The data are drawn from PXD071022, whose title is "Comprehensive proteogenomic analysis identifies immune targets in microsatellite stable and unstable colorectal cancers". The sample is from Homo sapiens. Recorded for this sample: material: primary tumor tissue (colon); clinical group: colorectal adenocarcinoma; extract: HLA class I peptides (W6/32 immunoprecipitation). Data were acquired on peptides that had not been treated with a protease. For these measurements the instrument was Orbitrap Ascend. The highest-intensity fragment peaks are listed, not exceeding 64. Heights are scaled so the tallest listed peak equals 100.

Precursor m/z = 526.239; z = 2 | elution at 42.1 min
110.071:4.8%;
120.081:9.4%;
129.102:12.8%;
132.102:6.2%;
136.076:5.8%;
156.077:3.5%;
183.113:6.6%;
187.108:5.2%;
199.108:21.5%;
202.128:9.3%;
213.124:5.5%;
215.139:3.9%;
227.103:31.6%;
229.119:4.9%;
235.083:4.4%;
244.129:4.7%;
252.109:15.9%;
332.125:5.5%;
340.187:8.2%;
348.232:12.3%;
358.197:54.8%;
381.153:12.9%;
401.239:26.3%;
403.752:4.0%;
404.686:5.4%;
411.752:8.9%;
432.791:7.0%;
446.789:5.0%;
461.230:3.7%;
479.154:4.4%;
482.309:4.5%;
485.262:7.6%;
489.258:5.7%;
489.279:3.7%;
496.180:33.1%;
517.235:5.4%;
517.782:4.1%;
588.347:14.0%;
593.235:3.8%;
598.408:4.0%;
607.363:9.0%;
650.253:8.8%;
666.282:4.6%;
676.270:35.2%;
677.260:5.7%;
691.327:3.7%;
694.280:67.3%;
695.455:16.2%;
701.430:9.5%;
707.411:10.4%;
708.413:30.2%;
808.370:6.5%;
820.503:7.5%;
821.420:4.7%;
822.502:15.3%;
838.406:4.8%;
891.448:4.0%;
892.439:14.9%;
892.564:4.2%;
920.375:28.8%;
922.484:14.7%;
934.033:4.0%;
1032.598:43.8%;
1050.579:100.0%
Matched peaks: y1+ +I 132.10, y3+ +PE 358.20, b2+ +NH 252.11, b3+ +E 381.15, b4+ +D 496.18, b5+ +P 593.24, b6+ +T 694.28, b8+ +PE 920.38, y3-H2O+ 340.19, b2-NH3+ 235.08, b4-NH3+ 479.15, b6-H2O+ 676.27, b6-NH3+ 677.26, a6+ 666.28, parent-H2O++ 517.24, imm H 110.07
Putative IDs:
1. NHEDPTPEI 0.99
Chemical formula: C44H66N12O18
Share of listed intensity explained: 35%
Bond coverage: 6 of 8
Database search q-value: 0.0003
Taxon: Homo sapiens
Stretches of unproven order: N1-H2, P7-E8